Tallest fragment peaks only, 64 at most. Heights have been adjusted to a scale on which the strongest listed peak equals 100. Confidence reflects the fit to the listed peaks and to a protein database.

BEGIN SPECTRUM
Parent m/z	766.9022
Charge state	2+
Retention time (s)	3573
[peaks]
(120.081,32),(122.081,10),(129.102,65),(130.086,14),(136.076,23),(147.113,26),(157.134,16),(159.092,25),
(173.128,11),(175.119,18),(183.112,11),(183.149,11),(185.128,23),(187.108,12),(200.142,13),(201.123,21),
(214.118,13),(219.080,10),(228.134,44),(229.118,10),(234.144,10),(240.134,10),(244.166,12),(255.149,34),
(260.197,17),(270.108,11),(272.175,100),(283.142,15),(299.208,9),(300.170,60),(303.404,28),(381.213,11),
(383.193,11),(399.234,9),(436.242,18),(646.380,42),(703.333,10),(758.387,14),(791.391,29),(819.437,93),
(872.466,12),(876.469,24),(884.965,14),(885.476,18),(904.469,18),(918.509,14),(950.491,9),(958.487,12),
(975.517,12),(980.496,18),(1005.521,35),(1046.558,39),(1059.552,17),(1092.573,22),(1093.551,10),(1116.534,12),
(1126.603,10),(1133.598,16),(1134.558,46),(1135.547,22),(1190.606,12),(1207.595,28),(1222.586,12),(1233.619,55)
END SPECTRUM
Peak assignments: 272.175 (a2+), 129.102 (y1-H2O+), 300.170 (b2+), 1233.619 (y11+), 1134.558 (y10+), 646.380 (y6+), 1005.521 (y9+), 147.113 (y1+), 159.092 (imm. W), 876.469 (y8+), 436.242 (y4+), 130.086 (y1-NH3+), 758.387 (precursor-NH3++), 1116.534 (y10-H2O+), 399.234 (b3+)
Possible identities:
1) WLVEETEPISTTK 90%
Theoretical neutral mass: 1531.7770 Da; Matched intensity: 38%; Observed mass: 1531.790 Da; Residues whose order the peaks leave open: W1-L2, T6-E7, P8-I9, S10-T12

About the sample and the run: The peptides result from digestion with trypsin. The fragments were produced by HCD.